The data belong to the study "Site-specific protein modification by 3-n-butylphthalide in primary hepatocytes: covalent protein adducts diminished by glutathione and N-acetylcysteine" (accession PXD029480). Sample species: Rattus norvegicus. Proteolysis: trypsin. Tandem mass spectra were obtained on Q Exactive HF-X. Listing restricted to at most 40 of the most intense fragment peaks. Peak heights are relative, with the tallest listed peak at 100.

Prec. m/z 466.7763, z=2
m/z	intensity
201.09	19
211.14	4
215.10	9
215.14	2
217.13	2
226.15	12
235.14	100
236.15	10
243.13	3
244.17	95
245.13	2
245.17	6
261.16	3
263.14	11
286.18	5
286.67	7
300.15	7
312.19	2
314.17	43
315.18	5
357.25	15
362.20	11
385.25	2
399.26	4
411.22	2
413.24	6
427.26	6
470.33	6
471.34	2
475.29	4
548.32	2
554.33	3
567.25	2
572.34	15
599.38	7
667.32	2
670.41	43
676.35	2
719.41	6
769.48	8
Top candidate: YVAEILPK
Match probability: 99%
Mods: none
Chemical formula: C45H73N9O12
Mass error: +0.2 ppm
Explained intensity: 68%
Bond coverage: 6 of 7
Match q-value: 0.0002
Precursor neutral mass: 931.538 Da
Stretches of unproven order: P7-K8
Fragment annotation: 235.14 a2 | 244.17 y2 | 245.13 b2-H2O | 263.14 b2 | 314.17 internal AEI | 357.25 y3 | 385.25 y7++ | 413.24 internal VAEI | 470.33 y4 | 599.38 y5 | 670.41 y6 | 769.48 y7